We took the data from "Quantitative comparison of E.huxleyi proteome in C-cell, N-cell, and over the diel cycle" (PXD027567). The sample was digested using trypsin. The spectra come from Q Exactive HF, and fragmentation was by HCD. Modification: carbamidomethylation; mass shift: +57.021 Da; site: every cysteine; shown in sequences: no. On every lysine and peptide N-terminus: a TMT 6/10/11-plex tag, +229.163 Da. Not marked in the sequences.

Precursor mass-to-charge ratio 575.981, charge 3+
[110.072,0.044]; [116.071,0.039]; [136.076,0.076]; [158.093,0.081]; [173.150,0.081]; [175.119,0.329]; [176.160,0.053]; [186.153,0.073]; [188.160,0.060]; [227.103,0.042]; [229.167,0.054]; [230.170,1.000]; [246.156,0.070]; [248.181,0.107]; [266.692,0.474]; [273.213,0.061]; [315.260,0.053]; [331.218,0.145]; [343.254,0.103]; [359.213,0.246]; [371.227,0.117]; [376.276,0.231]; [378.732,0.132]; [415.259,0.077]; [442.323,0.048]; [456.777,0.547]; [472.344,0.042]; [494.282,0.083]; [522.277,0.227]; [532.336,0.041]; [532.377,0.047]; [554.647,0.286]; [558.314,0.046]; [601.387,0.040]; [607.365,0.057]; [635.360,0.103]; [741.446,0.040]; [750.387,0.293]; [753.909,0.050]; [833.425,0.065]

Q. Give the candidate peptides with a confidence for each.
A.
1) EYIDM(+15.99)APEKR 0.99

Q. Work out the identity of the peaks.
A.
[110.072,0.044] unassigned; [116.071,0.039] unassigned; [136.076,0.076] immonium Y; [158.093,0.081] y1-NH3; [173.150,0.081] unassigned; [175.119,0.329] y1; [176.160,0.053] unassigned; [186.153,0.073] unassigned; [188.160,0.060] unassigned; [227.103,0.042] int. PE; [229.167,0.054] unassigned; [230.170,1.000] cleaved tag; [246.156,0.070] unassigned; [248.181,0.107] unassigned; [266.692,0.474] y2^2; [273.213,0.061] unassigned; [315.260,0.053] unassigned; [331.218,0.145] unassigned; [343.254,0.103] unassigned; [359.213,0.246] b1; [371.227,0.117] y4-NH3^2; [376.276,0.231] unassigned; [378.732,0.132] unassigned; [415.259,0.077] y5^2; [442.323,0.048] unassigned; [456.777,0.547] unassigned; [472.344,0.042] unassigned; [494.282,0.083] a2; [522.277,0.227] b2; [532.336,0.041] unassigned; [532.377,0.047] y2; [554.647,0.286] precursor-CH4SO^3; [558.314,0.046] unassigned; [601.387,0.040] unassigned; [607.365,0.057] a3; [635.360,0.103] b3; [741.446,0.040] y4-NH3; [750.387,0.293] b4; [753.909,0.050] unassigned; [833.425,0.065] b5-CH4SO

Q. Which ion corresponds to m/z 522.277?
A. m/z 522.277 is b2: the first 2 residues (EY), charge 1+.

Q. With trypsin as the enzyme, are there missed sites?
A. 1 left uncut: after K9.

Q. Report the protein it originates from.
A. Protein disulfide-isomerase-like protein EhSep2 (SEP2, Q50KB1), residues 148 to 157; it is shared, with other genes numbering 1.